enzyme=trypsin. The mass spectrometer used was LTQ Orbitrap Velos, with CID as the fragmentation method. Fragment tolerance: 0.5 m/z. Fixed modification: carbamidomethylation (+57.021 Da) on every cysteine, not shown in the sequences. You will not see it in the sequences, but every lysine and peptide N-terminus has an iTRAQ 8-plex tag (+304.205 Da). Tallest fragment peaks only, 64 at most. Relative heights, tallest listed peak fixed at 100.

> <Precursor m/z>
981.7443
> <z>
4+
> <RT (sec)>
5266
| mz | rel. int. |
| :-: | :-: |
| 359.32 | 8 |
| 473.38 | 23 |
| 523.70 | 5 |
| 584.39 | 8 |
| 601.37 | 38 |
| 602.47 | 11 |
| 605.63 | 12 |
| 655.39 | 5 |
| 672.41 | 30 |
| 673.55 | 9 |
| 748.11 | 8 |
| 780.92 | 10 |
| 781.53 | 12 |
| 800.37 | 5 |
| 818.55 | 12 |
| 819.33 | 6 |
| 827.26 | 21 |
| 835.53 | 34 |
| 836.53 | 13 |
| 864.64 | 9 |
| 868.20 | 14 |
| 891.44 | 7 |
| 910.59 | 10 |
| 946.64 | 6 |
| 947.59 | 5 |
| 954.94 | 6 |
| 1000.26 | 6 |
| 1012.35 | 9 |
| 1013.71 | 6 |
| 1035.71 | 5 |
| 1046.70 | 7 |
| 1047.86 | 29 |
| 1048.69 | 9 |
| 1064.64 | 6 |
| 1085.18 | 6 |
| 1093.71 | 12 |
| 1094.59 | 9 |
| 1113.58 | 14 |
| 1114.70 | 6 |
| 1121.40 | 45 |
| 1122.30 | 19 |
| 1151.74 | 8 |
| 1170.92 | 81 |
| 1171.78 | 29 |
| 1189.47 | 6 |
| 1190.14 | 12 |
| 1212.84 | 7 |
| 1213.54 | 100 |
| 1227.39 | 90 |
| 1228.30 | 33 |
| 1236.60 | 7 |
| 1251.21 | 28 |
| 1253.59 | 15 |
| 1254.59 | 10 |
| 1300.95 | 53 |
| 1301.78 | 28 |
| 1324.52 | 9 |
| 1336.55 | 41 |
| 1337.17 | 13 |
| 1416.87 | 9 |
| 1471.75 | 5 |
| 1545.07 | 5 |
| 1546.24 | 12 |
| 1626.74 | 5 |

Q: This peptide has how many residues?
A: Its length is 32 residues.

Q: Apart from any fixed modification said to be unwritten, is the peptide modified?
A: No, none to report.

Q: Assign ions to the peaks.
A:
m/z 359.32: y3
m/z 473.38: y4
m/z 601.37: y5
m/z 672.41: y6
m/z 835.53: y7
m/z 1093.71: y9
m/z 1253.59: y10
m/z 1324.52: y11
m/z 864.64: b5
m/z 1064.64: b7
m/z 827.26: b12^2+
m/z 1012.35: b16^2+
m/z 1047.86: b17^2+
m/z 1121.40: b18^2+
m/z 1170.92: b19^2+
m/z 1227.39: b20^2+
m/z 1336.55: b22^2+
m/z 1626.74: b26^2+
m/z 584.39: y5-NH3
m/z 655.39: y6-NH3
m/z 1236.60: y10-NH3
m/z 1046.70: b7-H2O
m/z 1300.95: b21^2+ or y23^2+
m/z 602.47: y5 isotope
m/z 673.55: y6 isotope
m/z 836.53: y7 isotope
m/z 1094.59: y9 isotope
m/z 1254.59: y10 isotope

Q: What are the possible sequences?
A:
1. EGILFVTYPDGRPTGDAFVLFACEEYAQNALR, probability 0.99